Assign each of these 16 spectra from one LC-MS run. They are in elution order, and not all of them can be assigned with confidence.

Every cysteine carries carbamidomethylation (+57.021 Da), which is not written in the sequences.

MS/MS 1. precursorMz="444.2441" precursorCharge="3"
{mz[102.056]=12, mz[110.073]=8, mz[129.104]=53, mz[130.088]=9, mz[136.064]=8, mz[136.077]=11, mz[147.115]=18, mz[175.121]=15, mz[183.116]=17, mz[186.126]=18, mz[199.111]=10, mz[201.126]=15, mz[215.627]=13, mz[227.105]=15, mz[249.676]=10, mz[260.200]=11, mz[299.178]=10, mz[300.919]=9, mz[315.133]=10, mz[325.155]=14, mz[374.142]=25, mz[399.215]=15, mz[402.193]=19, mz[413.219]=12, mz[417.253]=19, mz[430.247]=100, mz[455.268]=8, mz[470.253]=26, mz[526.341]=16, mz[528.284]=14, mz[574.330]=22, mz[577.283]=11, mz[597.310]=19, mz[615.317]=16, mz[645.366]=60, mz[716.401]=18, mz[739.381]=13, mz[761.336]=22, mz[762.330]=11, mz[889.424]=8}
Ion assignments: 102.056 = Imm-E | 129.104 = y1-H2O+ | 130.088 = y1-NH3+ | 147.115 = y1+ | 183.116 = b2-NH3+ | 260.200 = y2+ | 315.133 = internal AEN | 528.284 = b5+ | 574.330 = y5+ | 597.310 = b6-H2O+ | 615.317 = b6+ | 645.366 = y6+ | 716.401 = y7+ | 739.381 = b8-H2O+
Best hit: KAAEQSAAENALK, 0.99
Cleavages seen: 6 of 12; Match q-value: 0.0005; Protein match: Ribonuclease 3 (rnc, A0A2R8A0L4); Species: Carnobacterium divergens; Order taken from the database: K1-Q5, E9-A11

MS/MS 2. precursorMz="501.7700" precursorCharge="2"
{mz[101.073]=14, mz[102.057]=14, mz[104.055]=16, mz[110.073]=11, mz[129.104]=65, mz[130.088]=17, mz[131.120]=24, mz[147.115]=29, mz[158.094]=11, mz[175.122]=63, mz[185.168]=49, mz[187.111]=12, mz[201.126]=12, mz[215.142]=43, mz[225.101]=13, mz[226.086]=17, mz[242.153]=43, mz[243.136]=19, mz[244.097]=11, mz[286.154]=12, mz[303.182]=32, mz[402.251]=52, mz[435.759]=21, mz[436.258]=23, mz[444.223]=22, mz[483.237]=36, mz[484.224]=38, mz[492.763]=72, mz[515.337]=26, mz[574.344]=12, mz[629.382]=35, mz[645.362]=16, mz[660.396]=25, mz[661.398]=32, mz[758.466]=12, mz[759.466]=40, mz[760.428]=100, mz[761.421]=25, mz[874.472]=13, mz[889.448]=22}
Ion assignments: 101.073 = a1+ | 104.055 = Imm-M | 158.094 = y1-NH3+ | 175.122 = y1+ | 225.101 = b2-H2O+ | 226.086 = b2-NH3+ | 286.154 = y2-NH3+ | 303.182 = y2+ | 402.251 = y3+ | 492.763 = precursor-H2O++ | 515.337 = y4+ | 629.382 = y5+ | 760.428 = y6+ | 874.472 = y7+
Best hit: QNMNIVQR, 0.99
Cleavages seen: 7 of 7; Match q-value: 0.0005; Protein match: PTS trehalose transporter subunit IIBC (CKN69_02425, A0A2R8A4Q4); Species: Carnobacterium divergens; Order taken from the database: none

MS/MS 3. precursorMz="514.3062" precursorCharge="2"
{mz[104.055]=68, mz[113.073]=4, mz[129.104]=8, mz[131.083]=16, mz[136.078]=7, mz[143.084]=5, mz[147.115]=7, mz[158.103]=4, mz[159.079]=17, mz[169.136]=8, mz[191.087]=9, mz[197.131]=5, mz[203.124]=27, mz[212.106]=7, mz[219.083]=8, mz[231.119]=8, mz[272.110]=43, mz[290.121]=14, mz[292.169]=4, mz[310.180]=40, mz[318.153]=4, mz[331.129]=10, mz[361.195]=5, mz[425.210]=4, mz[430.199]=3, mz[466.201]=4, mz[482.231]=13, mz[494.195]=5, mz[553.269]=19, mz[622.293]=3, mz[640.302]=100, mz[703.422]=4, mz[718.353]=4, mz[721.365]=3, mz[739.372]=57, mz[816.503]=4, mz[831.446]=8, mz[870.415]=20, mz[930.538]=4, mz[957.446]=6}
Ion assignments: 212.106 = b2+ | 703.422 = y6+ | 816.503 = y7+ | 930.538 = y8+
Best hit: PNIESAIKR, 0.90
Cleavages seen: 3 of 8; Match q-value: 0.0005; Order taken from the database: E4-R9

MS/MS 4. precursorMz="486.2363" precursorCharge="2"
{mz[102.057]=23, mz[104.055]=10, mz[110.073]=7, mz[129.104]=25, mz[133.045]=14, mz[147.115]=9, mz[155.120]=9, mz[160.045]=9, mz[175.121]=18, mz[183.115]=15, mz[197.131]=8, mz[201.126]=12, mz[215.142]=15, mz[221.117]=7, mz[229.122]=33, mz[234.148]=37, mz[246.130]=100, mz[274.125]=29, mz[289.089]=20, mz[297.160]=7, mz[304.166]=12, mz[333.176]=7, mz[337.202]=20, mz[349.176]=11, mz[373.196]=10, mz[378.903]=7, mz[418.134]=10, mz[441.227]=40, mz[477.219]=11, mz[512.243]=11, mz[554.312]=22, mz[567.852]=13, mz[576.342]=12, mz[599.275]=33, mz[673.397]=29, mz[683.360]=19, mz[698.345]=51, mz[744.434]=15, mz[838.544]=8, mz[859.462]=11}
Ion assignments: 129.104 = y1-H2O+ | 133.045 = a1+ | 147.115 = y1+ | 234.148 = y2+ | 246.130 = a2+ | 274.125 = b2+ | 349.176 = y3+ | 373.196 = b3+ | 512.243 = y4+ | 599.275 = y5+ | 698.345 = y6+
Best hit: CLVSYDSK, 0.99
Cleavages seen: 6 of 7; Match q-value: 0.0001; Protein match: DUF1797 domain-containing protein (CKN69_07990, A0A2R7ZZF7); Species: Carnobacterium divergens; Order taken from the database: C1-L2

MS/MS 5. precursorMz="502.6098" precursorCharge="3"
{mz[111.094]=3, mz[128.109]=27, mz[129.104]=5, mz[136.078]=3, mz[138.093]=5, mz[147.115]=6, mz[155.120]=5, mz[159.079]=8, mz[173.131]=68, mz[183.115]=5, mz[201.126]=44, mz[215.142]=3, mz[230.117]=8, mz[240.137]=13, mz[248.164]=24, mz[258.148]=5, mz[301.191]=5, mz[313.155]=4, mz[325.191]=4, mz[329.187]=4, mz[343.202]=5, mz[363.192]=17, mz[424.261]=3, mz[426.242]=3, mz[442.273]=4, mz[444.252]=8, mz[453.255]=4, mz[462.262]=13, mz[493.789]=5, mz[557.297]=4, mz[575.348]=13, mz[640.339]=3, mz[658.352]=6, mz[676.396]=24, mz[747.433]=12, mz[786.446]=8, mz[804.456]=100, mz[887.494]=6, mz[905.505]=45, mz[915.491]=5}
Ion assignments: 129.104 = y1-H2O+ | 136.078 = Imm-Y | 147.115 = y1+ | 201.126 = y2-NH3+ | 329.187 = y3-H2O+
Best hit: RPIAYSGTAIEEAK, 0.60

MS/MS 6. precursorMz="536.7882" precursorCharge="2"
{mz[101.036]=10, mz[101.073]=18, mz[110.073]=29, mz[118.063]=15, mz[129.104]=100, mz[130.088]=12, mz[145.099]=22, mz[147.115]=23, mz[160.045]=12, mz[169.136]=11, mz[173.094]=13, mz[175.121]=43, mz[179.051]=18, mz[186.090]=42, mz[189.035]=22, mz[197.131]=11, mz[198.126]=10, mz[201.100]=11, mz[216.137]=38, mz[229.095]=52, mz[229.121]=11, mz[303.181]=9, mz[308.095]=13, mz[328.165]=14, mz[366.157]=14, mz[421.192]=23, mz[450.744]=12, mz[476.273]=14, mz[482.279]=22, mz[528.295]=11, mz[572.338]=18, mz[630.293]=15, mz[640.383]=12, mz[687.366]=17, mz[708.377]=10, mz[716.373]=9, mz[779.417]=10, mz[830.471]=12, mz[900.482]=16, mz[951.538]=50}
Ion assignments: 110.073 = Imm-H | 145.099 = a2+ | 173.094 = b2+ | 175.121 = y1+ | 450.744 = y7++ | 572.338 = y4+ | 687.366 = y5+ | 900.482 = y7+
Best hit: TANVDHFIR, 0.98
Cleavages seen: 4 of 8; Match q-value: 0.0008; Order taken from the database: T1-A2, N3-V4, H6-I8

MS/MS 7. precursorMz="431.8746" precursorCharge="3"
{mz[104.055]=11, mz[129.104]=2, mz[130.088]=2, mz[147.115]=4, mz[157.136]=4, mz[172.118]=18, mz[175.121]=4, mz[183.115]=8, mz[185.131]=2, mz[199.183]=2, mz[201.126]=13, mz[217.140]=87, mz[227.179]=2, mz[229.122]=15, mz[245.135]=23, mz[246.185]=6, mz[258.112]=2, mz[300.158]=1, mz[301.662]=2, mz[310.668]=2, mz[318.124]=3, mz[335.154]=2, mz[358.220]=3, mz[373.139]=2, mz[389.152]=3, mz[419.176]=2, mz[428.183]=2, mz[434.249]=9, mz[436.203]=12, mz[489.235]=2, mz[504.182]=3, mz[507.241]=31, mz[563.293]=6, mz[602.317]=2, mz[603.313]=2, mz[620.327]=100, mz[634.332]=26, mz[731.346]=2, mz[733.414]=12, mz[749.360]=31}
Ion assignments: 175.121 = y1+ | 563.293 = y4-NH3+
Best hit: DGSGPYHYELR, 0.60

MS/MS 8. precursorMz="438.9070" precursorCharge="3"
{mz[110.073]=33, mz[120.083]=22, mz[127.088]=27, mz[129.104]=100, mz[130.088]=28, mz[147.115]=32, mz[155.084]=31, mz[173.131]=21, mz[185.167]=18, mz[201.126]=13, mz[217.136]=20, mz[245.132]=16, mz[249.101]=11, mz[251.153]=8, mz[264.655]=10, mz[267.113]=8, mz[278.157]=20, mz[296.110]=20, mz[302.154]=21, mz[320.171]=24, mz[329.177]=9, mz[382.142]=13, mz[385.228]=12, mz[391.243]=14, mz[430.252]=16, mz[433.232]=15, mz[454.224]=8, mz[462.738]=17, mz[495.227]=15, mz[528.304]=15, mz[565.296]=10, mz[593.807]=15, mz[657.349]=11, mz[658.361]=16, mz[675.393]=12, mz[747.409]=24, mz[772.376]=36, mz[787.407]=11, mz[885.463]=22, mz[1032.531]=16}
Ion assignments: 110.073 = Imm-H | 120.083 = Imm-F | 127.088 = internal GP-CO | 129.104 = y1-H2O+ | 130.088 = y1-NH3+ | 147.115 = y1+ | 155.084 = internal GP | 217.136 = internal PF-CO | 245.132 = internal PF | 249.101 = internal EH-H2O | 251.153 = internal HL | 264.655 = y4++ | 267.113 = internal EH | 278.157 = y2+ | 302.154 = internal GPF | 320.171 = y5-H2O++ | 329.177 = y5++ | 382.142 = internal DEH | 391.243 = y3+ | 430.252 = b4+ | 433.232 = precursor-NH3+++ | 454.224 = b8-NH3++ | 462.738 = b8++ | 495.227 = internal IDEH | 528.304 = y4+ | 565.296 = y9++ | 593.807 = y10++ | 657.349 = y5+ | 658.361 = b6+ | 772.376 = y6+ | 787.407 = b7+ | 885.463 = y7+ | 1032.531 = y8+
Best hit: KGPFIDEHLMK, 0.99
Cleavages seen: 10 of 10; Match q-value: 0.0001; Protein match: Small ribosomal subunit protein uS19 (rpsS, A0A2R7ZUA7); Species: Carnobacterium divergens; Order taken from the database: none

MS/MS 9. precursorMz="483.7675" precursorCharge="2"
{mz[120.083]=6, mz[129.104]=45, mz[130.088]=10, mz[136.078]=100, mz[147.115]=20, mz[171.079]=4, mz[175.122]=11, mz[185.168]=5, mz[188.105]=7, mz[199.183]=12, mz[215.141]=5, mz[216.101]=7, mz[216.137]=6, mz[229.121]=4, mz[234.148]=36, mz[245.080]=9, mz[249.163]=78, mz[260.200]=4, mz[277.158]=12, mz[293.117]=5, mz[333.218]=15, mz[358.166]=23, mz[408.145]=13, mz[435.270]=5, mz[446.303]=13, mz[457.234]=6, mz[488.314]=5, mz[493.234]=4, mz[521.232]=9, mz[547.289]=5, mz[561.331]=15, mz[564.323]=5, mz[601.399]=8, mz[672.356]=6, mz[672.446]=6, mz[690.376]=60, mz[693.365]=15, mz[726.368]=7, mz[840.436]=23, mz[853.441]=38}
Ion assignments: 129.104 = y1-H2O+ | 130.088 = y1-NH3+ | 136.078 = Imm-Y | 147.115 = y1+ | 215.141 = y4-NH3++ | 216.137 = y2-H2O+ | 229.121 = internal DL | 234.148 = y2+ | 245.080 = internal ED | 249.163 = a2+ | 277.158 = b2+ | 293.117 = internal YE | 333.218 = y3+ | 358.166 = internal EDL | 408.145 = internal YED | 446.303 = y4+ | 457.234 = internal EDLV | 493.234 = a4+ | 521.232 = b4+ | 561.331 = y5+ | 690.376 = y6+ | 853.441 = y7+
Best hit: LYEDLVSK, 0.99
Cleavages seen: 7 of 7; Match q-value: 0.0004; Protein match: Enolase (eno, A0A2R7ZY60); Species: Carnobacterium divergens; Order taken from the database: none

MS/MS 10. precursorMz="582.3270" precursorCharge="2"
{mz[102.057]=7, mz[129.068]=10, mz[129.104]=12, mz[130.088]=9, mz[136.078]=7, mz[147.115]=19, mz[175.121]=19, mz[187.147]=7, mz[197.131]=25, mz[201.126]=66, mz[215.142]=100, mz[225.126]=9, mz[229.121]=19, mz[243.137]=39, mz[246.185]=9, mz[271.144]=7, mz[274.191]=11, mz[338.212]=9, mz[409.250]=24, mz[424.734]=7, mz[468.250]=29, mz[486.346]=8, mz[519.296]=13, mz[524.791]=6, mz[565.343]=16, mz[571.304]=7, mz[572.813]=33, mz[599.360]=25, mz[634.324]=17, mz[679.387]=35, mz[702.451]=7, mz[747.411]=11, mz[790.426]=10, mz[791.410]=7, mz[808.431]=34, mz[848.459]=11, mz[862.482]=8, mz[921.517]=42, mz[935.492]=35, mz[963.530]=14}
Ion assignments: 102.057 = a1+ | 129.104 = y1-H2O+ | 130.088 = y1-NH3+ | 136.078 = Imm-Y | 147.115 = y1+ | 215.142 = a2+ | 225.126 = b2-H2O+ | 243.137 = b2+ | 246.185 = y2+ | 271.144 = internal NGV | 338.212 = b3-H2O+ | 409.250 = y3+ | 565.343 = y5+ | 679.387 = y6+ | 790.426 = y7-H2O+ | 791.410 = y7-NH3+ | 808.431 = y7+ | 921.517 = y8+
Best hit: EILENGVYVK, 0.99
Cleavages seen: 7 of 9; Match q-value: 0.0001; Protein match: UDP-N-acetylmuramoylalanine--D-glutamate ligase (murD, A0A7Z8CWW4); Species: Carnobacterium divergens; Order taken from the database: E1-I2, G6-V7

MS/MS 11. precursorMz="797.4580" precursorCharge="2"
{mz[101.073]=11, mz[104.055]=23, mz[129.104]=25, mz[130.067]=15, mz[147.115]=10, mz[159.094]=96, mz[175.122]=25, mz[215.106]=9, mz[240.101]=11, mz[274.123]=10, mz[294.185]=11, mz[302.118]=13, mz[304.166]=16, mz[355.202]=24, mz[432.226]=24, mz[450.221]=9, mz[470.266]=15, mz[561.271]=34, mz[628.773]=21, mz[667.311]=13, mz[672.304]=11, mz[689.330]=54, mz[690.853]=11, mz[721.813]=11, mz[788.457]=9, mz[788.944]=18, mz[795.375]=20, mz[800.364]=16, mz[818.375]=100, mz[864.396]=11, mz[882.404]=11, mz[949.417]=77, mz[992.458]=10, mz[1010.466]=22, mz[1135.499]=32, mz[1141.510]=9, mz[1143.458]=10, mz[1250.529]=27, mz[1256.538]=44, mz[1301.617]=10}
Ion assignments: 101.073 = a1+ | 240.101 = b2-NH3+ | 355.202 = y3-H2O+ | 470.266 = y4+ | 788.944 = precursor-NH3++
Best hit: QQIIDGKIEVPEKP, 0.60

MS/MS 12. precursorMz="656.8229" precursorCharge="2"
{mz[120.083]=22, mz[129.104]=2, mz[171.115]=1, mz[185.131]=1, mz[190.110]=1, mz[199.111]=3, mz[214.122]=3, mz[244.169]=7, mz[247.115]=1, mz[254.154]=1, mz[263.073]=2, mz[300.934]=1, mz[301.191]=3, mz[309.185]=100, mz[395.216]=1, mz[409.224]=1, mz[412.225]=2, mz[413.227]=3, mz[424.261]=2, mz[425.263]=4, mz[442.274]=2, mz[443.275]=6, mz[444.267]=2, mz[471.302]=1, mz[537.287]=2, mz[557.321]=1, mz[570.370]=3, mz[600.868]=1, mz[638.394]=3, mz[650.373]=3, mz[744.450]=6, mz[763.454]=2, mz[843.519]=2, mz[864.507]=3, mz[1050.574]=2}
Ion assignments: 263.073 = b2+ | 409.224 = y3+ | 537.287 = y4+ | 650.373 = y5+ | 763.454 = y6+ | 864.507 = y7+ | 1050.574 = y9+
Best hit: M[Oxidation]DGETLLQYAR, 0.90
Cleavages seen: 6 of 10; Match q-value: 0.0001; Order taken from the database: M1-D2, G3-E4, Y9-R11

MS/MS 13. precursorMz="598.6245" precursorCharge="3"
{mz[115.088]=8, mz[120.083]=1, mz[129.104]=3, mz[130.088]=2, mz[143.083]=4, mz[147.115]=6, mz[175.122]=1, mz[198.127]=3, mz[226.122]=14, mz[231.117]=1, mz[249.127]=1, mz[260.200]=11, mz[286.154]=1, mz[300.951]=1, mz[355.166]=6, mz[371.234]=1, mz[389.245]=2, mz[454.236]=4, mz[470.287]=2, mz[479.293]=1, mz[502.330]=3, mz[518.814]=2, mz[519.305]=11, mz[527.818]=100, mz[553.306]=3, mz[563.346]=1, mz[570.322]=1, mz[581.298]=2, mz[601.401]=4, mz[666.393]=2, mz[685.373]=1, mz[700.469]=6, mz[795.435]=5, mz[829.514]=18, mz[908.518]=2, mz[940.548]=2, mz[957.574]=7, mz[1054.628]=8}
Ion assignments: 120.083 = Imm-F | 130.088 = y1-NH3+ | 147.115 = y1+ | 249.127 = a2+ | 581.298 = y6-NH3+ | 685.373 = y7+
Best hit: EFGMSAAMNGISLHGGSK, 0.60

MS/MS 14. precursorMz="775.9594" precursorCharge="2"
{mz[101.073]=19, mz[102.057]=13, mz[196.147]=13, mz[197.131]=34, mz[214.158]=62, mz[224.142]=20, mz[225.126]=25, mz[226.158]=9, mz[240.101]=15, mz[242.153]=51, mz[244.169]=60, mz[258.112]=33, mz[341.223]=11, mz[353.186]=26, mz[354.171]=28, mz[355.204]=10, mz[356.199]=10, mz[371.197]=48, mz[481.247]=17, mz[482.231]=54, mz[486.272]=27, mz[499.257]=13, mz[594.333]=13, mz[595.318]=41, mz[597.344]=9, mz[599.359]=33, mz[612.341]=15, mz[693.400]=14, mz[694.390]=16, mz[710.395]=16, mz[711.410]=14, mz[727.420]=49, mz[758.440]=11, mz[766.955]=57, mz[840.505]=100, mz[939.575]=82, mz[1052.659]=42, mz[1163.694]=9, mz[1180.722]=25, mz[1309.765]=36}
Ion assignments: 101.073 = a1+ | 102.057 = Imm-E | 214.158 = a2+ | 224.142 = b2-H2O+ | 225.126 = b2-NH3+ | 226.158 = y2-H2O+ | 240.101 = internal EQ-H2O | 242.153 = b2+ | 244.169 = y2+ | 258.112 = internal EQ | 341.223 = internal QLV | 353.186 = b3-H2O+ | 354.171 = b3-NH3+ | 355.204 = y3-NH3+ | 356.199 = internal QLN | 371.197 = b3+ | 481.247 = b4-H2O+ | 482.231 = b4-NH3+ | 486.272 = y4+ | 499.257 = b4+ | 594.333 = b5-H2O+ | 595.318 = b5-NH3+ | 599.359 = y5+ | 612.341 = b5+ | 693.400 = b6-H2O+ | 694.390 = b6-NH3+ | 710.395 = y6-NH3+ | 711.410 = b6+ | 727.420 = y6+ | 766.955 = precursor-H2O++ | 840.505 = y7+ | 939.575 = y8+ | 1052.659 = y9+ | 1163.694 = y10-NH3+ | 1180.722 = y10+ | 1309.765 = y11+
Best hit: QLEQLVIQLNQPK, 0.99
Cleavages seen: 9 of 12; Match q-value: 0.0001; Order taken from the database: Q1-L2, N10-Q11, P12-K13

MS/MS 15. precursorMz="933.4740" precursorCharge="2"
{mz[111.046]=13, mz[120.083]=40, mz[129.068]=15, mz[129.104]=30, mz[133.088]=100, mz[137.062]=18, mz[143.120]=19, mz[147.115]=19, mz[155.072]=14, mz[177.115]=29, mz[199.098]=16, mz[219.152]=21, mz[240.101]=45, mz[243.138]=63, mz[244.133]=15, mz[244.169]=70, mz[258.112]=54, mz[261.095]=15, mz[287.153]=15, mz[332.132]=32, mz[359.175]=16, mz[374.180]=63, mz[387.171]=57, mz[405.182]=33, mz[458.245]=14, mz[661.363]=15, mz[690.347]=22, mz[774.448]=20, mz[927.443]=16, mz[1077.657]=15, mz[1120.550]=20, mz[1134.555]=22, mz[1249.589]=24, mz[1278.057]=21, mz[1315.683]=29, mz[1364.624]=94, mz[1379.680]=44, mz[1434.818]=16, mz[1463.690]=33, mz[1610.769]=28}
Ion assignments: 243.138 = b2+ | 374.180 = b3+ | 690.347 = y12++ | 1379.680 = y12+
Best hit: IEMLPNGAIVVDEYM[Oxidation]R, 0.60

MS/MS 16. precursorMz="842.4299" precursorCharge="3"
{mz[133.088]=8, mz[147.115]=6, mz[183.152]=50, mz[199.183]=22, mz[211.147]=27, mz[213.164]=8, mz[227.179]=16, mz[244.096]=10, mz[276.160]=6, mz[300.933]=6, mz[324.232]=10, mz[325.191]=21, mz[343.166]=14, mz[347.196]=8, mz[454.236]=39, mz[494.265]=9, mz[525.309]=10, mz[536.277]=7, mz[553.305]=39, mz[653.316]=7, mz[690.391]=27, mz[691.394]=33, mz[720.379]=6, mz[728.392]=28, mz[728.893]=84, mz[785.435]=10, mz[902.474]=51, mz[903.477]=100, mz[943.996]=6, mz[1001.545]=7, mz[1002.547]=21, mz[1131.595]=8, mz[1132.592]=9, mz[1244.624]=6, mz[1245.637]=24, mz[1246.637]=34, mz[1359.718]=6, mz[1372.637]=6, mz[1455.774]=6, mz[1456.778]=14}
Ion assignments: 147.115 = y1+ | 276.160 = y2+
Best hit: LAAEHATPAEVEEMEAICLAIEK, 0.50

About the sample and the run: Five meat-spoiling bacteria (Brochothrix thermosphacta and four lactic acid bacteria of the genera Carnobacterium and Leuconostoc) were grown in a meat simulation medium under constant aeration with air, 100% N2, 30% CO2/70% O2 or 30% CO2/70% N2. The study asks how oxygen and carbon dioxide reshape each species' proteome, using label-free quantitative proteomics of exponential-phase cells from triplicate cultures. The peptides result from digestion with trypsin. Recorded with HCD fragmentation (instrument: Q Exactive HF-X).